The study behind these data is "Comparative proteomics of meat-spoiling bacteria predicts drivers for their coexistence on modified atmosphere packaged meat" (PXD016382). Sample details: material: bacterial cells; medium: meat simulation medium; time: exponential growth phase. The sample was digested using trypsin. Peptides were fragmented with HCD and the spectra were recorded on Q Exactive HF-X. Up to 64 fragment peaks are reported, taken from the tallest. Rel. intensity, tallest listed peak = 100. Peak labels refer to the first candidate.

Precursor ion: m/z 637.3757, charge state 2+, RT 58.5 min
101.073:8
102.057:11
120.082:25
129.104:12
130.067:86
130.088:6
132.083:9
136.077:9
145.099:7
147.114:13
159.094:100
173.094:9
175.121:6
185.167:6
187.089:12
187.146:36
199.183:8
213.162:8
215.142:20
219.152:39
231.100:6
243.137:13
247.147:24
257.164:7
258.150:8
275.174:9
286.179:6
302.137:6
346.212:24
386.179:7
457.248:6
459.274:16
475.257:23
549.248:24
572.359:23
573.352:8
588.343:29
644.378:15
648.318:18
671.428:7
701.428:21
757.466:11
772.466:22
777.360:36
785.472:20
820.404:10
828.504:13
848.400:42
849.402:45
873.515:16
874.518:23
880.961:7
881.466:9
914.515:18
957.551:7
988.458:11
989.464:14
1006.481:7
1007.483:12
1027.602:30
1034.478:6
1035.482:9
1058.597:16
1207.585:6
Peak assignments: 175.121 y1 +R, 459.274 y4 +GIN, 572.359 y5 +L, 671.428 y6 +V, 785.472 y7 +N, 914.515 y8 +E, 1027.602 y9 +L, 247.147 b2 +FV, 219.152 a2, 102.057 immonium E, 120.082 immonium F
Match: FVLENVLGINR
Match probability: 99%
Other possibilities: n/a
Monoisotopic mass: 1272.7190 Da
Intensity explained: 20%
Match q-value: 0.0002
Precursor neutral mass: 1272.737 Da
Order taken from the database: F1-V2, G8-N10
Probably mixed in: RDNYVEAWTALIEAQK (3+, m/z 636.33): 147.114 y1, 275.174 y2, 346.212 y3, 475.257 y4, 549.248 b4, 588.343 y5, 648.318 b5, 701.428 y6, 772.466 y7, 777.360 b6, 848.400 b7, 873.515 y8, 1034.478 b8